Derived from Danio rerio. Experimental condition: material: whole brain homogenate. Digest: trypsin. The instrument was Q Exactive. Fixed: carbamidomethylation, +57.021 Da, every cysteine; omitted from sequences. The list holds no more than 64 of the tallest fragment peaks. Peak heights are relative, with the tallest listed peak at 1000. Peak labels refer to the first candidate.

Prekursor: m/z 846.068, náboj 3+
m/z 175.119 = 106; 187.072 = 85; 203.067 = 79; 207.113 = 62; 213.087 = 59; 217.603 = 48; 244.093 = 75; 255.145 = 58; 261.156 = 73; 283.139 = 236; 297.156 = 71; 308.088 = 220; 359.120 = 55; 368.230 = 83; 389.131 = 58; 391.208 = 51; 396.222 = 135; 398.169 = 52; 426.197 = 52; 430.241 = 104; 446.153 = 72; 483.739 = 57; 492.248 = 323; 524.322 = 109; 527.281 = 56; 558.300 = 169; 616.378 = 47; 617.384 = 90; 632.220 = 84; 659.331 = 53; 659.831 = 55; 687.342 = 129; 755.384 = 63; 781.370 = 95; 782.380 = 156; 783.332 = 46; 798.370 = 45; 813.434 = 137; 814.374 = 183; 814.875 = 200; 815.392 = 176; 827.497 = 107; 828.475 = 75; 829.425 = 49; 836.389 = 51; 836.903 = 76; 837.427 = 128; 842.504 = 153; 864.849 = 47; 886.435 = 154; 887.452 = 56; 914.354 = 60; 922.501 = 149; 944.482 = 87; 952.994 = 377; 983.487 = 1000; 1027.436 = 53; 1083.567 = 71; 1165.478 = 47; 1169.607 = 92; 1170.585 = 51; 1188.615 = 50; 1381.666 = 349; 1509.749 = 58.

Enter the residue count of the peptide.
Peptide length = 24 residues.

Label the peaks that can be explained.
mz,ion
175.119,y1
187.072,b2
203.067,int. DS
207.113,y4-NH3 2+
213.087,int. DP
244.093,int. DQ
283.139,int. PGQ
297.156,int. PAQ
359.120,int. DQD
389.131,b4
396.222,int. PGQI
398.169,int. QDPG
426.197,int. PAQE
430.241,y4
446.153,int. DSDQ
483.739,y9-NH3 2+
492.248,y9 2+
524.322,int. PGQIK
558.300,y5
632.220,b6
687.342,y6
755.384,y14 2+
798.370,y7-NH3
815.392,y7
886.435,y8
914.354,b9
944.482,y18-NH3 2+
952.994,y18 2+
983.487,y9
1027.436,b10
1169.607,y11
1381.666,y13
1509.749,y14

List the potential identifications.
ADSDQDPGQIKPDSVPAQEQSPAR
Confidence: 99%
Could also be: -

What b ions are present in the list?
b2, b4, b6, b9 and b10.

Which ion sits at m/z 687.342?
At m/z 687.342: y6, corresponding to the last 6 residues (EQSPAR), charge 1+.

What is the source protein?
Synapsin-1 (syn2b, A0A0R4IJU5), residues 555 to 578.